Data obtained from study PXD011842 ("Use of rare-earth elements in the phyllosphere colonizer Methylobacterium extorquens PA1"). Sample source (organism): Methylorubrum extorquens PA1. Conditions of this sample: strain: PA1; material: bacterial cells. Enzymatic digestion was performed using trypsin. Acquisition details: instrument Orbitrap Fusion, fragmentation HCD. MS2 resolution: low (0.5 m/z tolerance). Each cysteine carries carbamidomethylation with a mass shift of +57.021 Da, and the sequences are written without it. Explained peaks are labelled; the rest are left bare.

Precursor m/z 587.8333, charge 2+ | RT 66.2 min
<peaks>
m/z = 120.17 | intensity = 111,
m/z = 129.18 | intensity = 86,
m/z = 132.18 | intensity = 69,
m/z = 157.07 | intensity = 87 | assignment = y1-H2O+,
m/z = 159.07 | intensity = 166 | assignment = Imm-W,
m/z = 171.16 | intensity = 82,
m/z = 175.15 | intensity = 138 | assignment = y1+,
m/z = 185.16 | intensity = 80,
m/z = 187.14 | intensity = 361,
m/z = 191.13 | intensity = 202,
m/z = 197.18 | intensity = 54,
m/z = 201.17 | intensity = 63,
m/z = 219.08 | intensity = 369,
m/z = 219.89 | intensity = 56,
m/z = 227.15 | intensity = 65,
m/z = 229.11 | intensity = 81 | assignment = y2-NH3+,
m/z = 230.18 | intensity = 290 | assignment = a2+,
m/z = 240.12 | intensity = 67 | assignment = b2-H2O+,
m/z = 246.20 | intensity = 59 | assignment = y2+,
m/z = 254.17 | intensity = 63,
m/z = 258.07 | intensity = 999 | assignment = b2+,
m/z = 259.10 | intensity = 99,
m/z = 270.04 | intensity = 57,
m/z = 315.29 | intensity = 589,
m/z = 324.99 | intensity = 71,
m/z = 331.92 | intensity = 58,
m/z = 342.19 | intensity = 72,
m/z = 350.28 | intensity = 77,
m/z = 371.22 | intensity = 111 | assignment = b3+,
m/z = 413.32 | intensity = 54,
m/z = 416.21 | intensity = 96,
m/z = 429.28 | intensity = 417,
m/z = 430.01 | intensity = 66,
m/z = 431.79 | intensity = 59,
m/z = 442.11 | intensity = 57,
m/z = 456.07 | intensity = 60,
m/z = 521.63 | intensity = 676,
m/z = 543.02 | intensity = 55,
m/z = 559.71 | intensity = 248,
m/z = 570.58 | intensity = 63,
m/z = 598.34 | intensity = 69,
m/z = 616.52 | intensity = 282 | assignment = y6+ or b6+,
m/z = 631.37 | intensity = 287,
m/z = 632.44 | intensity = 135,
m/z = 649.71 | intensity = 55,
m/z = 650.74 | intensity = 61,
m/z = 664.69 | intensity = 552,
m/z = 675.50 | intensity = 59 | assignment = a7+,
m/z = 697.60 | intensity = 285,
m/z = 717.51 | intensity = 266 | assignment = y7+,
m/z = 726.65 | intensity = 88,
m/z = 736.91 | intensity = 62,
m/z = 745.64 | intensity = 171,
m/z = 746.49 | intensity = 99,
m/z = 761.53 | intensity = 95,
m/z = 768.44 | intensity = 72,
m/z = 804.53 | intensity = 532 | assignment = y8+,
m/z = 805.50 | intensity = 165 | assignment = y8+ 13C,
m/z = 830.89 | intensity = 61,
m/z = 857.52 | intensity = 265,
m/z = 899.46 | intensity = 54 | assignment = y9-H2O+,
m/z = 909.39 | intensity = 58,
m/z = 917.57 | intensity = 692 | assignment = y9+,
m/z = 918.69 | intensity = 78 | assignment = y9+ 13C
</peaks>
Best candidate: AWLSTGSILAR
How sure: 99%
Other candidates: -
Modifications: none; Molecular formula: C53H87N15O15; Monoisotopic mass: 1173.6506 Da; Precursor error: +1.2 ppm; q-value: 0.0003; Observed mass: 1173.652 Da